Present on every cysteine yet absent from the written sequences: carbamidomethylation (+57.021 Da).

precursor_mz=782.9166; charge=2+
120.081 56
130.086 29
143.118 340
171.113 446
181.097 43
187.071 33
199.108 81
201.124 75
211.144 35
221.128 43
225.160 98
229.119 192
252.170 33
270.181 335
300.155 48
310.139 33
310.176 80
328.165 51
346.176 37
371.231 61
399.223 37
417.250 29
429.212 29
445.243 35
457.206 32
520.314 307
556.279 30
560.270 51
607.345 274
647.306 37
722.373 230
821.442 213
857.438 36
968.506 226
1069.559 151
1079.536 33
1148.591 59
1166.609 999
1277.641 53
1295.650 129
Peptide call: GIVEPTFVDSPLYK
Probability: 0.99
Mods: none
Calculated mass: 1563.8185 Da
Mass error: +0.1 ppm
Explained intensity: 91%
Bond coverage: 10 of 13
Organism: Verticillium dahliae
Observed mass: 1563.819 Da
Residues whose order the peaks leave open: G1-I2, P11-L12, Y13-K14
Labelled peaks:
120.081: immonium F
130.086: y1-NH3
143.118: a2
171.113: b2
181.097: internal PT-H2O
199.108: internal PT
201.124: internal VE-CO
211.144: internal PL
229.119: internal VE
252.170: b3-H2O
270.181: b3
310.176: y2
328.165: internal PTF-H2O
346.176: internal PTF
371.231: a4
399.223: b4
445.243: internal PTFV
520.314: y4
560.270: internal PTFVD
607.345: y5
647.306: internal PTFVDS
722.373: y6
821.442: y7
968.506: y8
1069.559: y9
1148.591: y10-H2O
1166.609: y10
1277.641: y11-H2O
1295.650: y11

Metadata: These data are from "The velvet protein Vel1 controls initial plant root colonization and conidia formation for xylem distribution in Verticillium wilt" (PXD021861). Organism: Verticillium dahliae JR2. Sample conditions: strain: JR2; material: mycelium; medium: potato dextrose medium; time: 72 h growth; extract: GFP-Trap affinity pull-down. The proteins underwent trypsin digestion. Which instrument? Q Exactive HF. Processing: isotope clusters collapsed and converted to charge 1; other peaks left as measured.